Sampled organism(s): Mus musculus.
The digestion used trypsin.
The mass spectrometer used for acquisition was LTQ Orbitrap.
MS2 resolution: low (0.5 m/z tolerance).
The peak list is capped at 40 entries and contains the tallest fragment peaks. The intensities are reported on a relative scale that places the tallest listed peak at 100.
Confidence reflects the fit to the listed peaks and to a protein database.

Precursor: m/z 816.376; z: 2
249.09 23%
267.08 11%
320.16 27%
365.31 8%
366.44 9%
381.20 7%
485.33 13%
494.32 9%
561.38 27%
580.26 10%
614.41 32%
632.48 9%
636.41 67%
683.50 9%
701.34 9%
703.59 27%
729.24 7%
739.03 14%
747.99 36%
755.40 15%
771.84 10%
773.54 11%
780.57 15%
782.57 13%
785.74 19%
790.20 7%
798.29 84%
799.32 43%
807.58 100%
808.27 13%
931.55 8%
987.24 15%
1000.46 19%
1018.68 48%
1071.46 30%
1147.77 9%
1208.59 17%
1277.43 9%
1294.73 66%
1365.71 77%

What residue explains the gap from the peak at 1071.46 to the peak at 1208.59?
The spacing comes out at 137.13. That corresponds to histidine (H), residue mass 137.06.

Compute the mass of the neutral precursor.
It is 1630.737 Da, since (m/z − 1.00728) × 2 gives that value.

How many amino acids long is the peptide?
It contains 14 residues.

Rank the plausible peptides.
* HEAFESDLAAHQDR[Label:13C(6)] (secure, 99%)

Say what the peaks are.
561.38 = y4 | 632.48 = y5 | 703.59 = y6 | 931.55 = y8 | 1018.68 = y9 | 1147.77 = y10 | 1294.73 = y11 | 1365.71 = y12 | 747.99 = y13++ | 267.08 = b2 | 485.33 = b4 | 614.41 = b5 | 701.34 = b6 | 1000.46 = b9 | 1071.46 = b10 | 1208.59 = b11 | 739.03 = y13-H2O++ | 249.09 = b2-H2O | 320.16 = b3-H2O | 798.29 = b7-H2O | 683.50 = b6-H2O or y12++ | 807.58 = p-H2O++ | 808.27 = p-NH3++ | 799.32 = b7-H2O M+1

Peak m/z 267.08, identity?
What appears at m/z 267.08 is b2, namely the first 2 residues (HE), charge 1+.

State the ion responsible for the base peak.
You are looking at p-H2O++ at m/z 807.58, which corresponds to the whole peptide after loss of water.

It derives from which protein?
Alpha-actinin-1 (Actn1, Q7TPR4), residues 437 to 450 (other genes whose proteins hold it: 3).

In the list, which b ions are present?
b2, b4, b5, b6, b9, b10 and b11.